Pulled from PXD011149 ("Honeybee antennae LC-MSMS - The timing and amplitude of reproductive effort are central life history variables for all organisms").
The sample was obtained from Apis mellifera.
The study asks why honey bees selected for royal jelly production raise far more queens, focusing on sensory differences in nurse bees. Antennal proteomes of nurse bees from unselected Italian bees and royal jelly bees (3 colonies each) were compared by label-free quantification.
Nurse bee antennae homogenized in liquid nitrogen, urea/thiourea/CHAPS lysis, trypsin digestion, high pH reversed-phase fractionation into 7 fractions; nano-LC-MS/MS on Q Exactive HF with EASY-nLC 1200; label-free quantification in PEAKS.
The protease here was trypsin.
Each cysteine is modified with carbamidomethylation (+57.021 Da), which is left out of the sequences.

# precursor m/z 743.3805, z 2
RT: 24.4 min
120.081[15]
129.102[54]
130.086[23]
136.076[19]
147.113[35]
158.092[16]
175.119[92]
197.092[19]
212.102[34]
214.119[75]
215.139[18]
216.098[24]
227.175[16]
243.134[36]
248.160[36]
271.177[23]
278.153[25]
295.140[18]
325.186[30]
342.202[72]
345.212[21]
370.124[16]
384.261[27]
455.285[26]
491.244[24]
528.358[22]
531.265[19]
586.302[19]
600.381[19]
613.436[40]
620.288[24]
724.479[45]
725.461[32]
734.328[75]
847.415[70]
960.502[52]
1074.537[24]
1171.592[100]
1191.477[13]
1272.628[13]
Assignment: VNTPNLLNENETK, probability 99%
Mods: none
Chemical formula: C62H104N18O24
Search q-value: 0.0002
Taxon: Apis mellifera
Observed mass: 1484.746 Da
Assignments: y(1)-H2O (129.102), y(1)-NH3 (130.086), y(1) (147.113), b(2)-NH3 (197.092), int PN (212.102), b(2) (214.119), int NT (216.098), int LL (227.175), y(2) (248.160), int PNL (325.186), y(4) (491.244), y(10)²⁺ (586.302), y(5) (620.288), y(6) (734.328), y(7) (847.415), y(8) (960.502), y(9) (1074.537), y(10) (1171.592), y(11) (1272.628)